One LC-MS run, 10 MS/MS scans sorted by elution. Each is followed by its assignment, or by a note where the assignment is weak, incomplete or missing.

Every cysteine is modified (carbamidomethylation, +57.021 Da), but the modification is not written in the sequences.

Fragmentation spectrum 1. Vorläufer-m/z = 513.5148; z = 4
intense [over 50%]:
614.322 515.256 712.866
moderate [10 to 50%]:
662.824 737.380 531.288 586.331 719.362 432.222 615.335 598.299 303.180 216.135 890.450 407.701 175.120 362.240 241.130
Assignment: TREQVLEDQSKPYDSKK
Probability: 90%
Fragment ions: 216.135: internal SK | 241.130: b2-NH3 | 362.240: y3 | 515.256: b4 | 586.331: a5 | 598.299: y10²⁺ | 614.322: b5 | 662.824: y11²⁺ | 719.362: y12²⁺ | 737.380: y6

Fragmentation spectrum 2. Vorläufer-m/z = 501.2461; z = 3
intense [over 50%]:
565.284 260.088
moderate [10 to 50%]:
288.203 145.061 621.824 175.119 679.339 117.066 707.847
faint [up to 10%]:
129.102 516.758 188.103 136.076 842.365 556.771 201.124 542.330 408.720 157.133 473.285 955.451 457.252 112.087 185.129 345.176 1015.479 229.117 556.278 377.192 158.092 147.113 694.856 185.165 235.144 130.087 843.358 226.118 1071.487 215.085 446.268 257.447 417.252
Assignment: SGDLPSENREELR
Probability: 99%
Fragment ions: 112.087: immonium R-NH3 | 117.066: a2 | 145.061: b2 | 158.092: y1-NH3 | 175.119: y1 | 201.124: internal DL-CO | 229.117: internal DL | 260.088: b3 | 288.203: y2 | 408.720: y6²⁺ | 516.758: y8²⁺ | 556.278: y9-H2O²⁺ | 556.771: y9-NH3²⁺ | 565.284: y9²⁺ | 621.824: y10²⁺ | 679.339: y11²⁺ | 707.847: y12²⁺ | 1015.479: y8-NH3

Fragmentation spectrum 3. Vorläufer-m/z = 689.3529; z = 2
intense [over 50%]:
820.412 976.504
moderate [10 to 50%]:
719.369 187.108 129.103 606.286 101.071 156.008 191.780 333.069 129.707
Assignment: VSSQGVTLTDNTR
Probability: 90%
Fragment ions: 101.071: immonium Q | 187.108: b2 | 606.286: y5 | 719.369: y6 | 820.412: y7 | 976.504: y9

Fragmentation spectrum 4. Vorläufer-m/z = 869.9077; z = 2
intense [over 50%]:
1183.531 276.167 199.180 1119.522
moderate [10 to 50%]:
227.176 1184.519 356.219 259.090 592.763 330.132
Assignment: IIEEAPAPNM[+15.9949]EHDTR
Probability: 90%
Fragment ions: 199.180: a2 | 227.176: b2 | 259.090: internal EE | 276.167: y2 | 330.132: internal EEA | 356.219: b3 | 1119.522: y10-CH4SO | 1183.531: y10

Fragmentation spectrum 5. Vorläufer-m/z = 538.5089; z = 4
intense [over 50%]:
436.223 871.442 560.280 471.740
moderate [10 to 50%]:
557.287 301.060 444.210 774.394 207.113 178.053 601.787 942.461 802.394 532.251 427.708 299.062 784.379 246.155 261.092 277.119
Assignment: KGEEITGSFEMAPNKNNER
Probability: 90%
Fragment ions: 261.092: internal EM | 277.119: internal FE | 427.708: y7-NH3²⁺ | 436.223: y7²⁺ | 444.210: b4 | 471.740: y8²⁺ | 532.251: y4 | 557.287: b5 | 601.787: y10²⁺ | 774.394: y6 | 784.379: b8-H2O | 802.394: b8 | 871.442: y7 | 942.461: y8

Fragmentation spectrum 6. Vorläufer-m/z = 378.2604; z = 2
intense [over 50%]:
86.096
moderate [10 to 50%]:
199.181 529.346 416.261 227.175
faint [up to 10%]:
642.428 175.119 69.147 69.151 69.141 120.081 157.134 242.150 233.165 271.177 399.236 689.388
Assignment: LLIGALR
Probability: 99%
Fragment ions: 86.096: immonium L/I | 175.119: y1 | 199.181: a2 | 227.175: b2 | 242.150: internal IGA | 271.177: y2-NH3 | 399.236: y4-NH3 | 416.261: y4 | 529.346: y5 | 642.428: y6

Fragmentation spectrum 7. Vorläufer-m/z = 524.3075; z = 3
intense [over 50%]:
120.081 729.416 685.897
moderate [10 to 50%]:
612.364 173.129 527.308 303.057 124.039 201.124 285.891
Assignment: ISFGILRPSIQSPR
Probability: 90%
Fragment ions: 120.081: immonium F | 173.129: a2 | 201.124: b2 | 527.308: y9²⁺ | 612.364: y11²⁺ | 685.897: y12²⁺ | 729.416: y13²⁺

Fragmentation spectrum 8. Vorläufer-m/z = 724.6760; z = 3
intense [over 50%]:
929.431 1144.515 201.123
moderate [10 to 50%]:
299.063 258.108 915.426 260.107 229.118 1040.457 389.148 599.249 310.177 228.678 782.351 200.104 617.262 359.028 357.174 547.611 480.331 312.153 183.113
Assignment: EVMQEVAQLSQFDDELYK
Probability: 90%
Fragment ions: 200.104: internal AQ | 201.123: a2 | 229.118: b2 | 258.108: internal QE | 260.107: internal MQ | 310.177: y2 | 357.174: internal QEV | 389.148: internal MQE | 599.249: b5-H2O | 617.262: b5 | 782.351: y6 | 915.426: b8 | 929.431: y7 | 1040.457: y8-NH3 | 1144.515: y9

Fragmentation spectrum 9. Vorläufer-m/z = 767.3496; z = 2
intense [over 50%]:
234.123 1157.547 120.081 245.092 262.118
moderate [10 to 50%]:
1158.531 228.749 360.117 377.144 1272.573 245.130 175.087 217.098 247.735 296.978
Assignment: NFDPFTELMYEK
Probability: 60%
Fragment ions: 120.081: immonium F | 234.123: a2 | 245.092: b2-NH3 | 245.130: internal PF | 262.118: b2 | 360.117: b3-NH3 | 377.144: b3 | 1157.547: y9 | 1272.573: y10

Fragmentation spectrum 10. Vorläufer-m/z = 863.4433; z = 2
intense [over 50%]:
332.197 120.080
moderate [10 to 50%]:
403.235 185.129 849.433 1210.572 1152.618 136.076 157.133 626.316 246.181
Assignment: AIFALMETPLDYDVK
Probability: 90%
Fragment ions: 120.080: immonium F | 136.076: immonium Y | 157.133: a2 | 185.129: b2 | 246.181: y2 | 332.197: b3 | 403.235: b4 | 849.433: y7 | 1210.572: y10

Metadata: The origin of the sample is Caenorhabditis elegans. Experimental condition: material: whole animals, neuronal proteins labelled by TurboID; genotype: pkc-1(nj3) loss of function; pan-neuronal TurboID; time: young adult; extract: streptavidin-enriched proteins, total peptides. The protein sample was treated with trypsin for digestion. Which instrument and fragmentation? Q Exactive HF and HCD.